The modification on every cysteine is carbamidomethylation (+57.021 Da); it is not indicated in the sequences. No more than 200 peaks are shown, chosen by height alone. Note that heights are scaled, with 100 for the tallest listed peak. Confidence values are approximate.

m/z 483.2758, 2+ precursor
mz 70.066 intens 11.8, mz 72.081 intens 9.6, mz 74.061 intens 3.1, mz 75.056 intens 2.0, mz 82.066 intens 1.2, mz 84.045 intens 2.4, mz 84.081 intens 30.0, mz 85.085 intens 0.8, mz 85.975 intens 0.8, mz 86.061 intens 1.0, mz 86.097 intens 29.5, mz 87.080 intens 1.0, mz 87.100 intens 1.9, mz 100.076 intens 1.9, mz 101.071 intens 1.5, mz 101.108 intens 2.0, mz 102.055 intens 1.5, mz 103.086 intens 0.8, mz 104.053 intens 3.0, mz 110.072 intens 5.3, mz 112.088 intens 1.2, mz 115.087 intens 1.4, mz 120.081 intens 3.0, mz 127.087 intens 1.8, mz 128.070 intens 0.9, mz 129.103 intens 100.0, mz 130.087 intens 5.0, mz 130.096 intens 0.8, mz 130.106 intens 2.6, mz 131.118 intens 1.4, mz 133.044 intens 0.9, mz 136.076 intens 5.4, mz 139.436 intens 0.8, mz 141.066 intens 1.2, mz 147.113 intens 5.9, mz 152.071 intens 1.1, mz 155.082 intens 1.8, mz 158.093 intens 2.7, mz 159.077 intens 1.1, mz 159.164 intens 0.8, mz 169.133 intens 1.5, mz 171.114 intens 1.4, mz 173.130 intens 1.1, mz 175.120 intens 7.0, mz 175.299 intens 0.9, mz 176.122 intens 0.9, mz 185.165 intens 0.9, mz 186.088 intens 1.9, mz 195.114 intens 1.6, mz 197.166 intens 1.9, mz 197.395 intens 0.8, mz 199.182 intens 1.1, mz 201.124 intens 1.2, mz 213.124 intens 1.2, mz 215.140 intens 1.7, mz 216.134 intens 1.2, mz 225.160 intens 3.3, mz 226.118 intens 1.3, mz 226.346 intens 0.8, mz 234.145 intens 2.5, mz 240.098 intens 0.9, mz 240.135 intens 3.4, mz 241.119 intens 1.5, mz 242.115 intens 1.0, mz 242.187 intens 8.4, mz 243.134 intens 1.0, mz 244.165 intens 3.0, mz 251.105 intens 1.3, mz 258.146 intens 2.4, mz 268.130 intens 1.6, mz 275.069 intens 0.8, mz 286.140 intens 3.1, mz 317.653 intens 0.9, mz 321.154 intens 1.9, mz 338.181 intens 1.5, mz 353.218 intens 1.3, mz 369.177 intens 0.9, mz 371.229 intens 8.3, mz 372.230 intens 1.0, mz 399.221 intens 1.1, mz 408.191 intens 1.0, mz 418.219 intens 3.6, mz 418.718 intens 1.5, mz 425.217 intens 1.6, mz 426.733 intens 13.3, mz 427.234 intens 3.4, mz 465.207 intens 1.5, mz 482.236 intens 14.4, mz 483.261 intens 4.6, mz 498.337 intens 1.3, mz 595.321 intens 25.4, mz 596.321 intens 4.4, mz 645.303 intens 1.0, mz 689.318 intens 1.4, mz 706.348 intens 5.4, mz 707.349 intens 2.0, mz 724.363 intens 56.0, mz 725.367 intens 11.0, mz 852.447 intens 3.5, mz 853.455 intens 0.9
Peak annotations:
mz,ion
175.120,y1
338.181,y2
425.217,y3
595.321,y5
724.363,y6
426.733,y7²⁺
242.187,b2
371.229,b3
158.093,y1-NH3
321.154,y2-NH3
408.191,y3-NH3
465.207,y4-NH3
706.348,y6-H2O
418.219,y7-NH3²⁺
225.160,b2-NH3
353.218,b3-H2O
234.145,b4-NH3²⁺
171.114,IG internal
215.140,EI-CO internal
240.135,KE-H2O internal
243.134,EI internal
251.105,SY internal
258.146,KE internal
84.045,immonium E-H2O
84.081,immonium K-NH3
86.097,immonium L/I
101.108,immonium K
102.055,immonium E
112.088,immonium R-NH3
136.076,immonium Y
85.085,immonium K-NH3 13C
87.100,immonium L/I 13C
176.122,y1 13C
372.230,b3 13C
418.718,y7-NH3²⁺ 13C
427.234,y7²⁺ 13C
596.321,y5 13C
707.349,y6-H2O 13C
725.367,y6 13C
Proposed peptide: LKEIGSYR [99%]
Modified residues: none
Molecular formula: C43H72N12O13
Theoretical neutral mass: 964.5342 Da
Matched intensity: 52%
Taxon: Anaerostipes caccae
Precursor neutral mass: 964.537 Da

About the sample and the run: Species listed for the study: Anaerostipes caccae and Pseudoramibacter alactolyticus. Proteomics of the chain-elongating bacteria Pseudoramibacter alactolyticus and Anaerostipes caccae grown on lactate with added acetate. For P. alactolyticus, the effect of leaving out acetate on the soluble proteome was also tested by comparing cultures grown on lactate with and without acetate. The sample: material: cells; time: mid-exponential phase. The digestion used trypsin. Acquisition: HCD on Q Exactive.